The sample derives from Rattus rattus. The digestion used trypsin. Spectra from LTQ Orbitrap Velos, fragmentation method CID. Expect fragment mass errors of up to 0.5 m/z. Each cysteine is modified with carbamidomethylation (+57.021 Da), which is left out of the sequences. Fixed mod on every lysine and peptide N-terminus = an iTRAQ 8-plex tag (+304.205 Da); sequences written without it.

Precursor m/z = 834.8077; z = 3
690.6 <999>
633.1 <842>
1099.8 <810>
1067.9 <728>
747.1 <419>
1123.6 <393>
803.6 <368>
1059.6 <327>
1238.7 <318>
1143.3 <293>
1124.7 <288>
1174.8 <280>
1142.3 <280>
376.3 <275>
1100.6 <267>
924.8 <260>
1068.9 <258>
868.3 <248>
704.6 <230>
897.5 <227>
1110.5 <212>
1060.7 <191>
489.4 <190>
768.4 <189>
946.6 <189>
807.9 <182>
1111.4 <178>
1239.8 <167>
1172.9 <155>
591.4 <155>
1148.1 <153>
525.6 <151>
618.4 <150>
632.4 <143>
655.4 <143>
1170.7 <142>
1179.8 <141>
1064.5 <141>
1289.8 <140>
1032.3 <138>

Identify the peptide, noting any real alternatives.
AIEKVDDLLELYM(+15.99)GIR (0.99)

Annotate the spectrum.
  690.6 b7++
  633.1 b6++
  747.1 b8++
  1123.6 y9
  803.6 b9++
  1238.7 y10
  1124.7 y9 13C
  376.3 b1
  924.8 b11++
  868.3 b10++
  897.5 y7
  489.4 b2
  768.4 y6
  1239.8 y10 13C
  618.4 b3
  655.4 y5
  1064.5 y15++

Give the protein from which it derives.
PDZ domain-containing protein GIPC2 (Gipc2, Q498D9, Rattus norvegicus), residues 246 to 261.

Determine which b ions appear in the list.
b1, b2, b3, b6, b7, b8, b9, b10 and b11.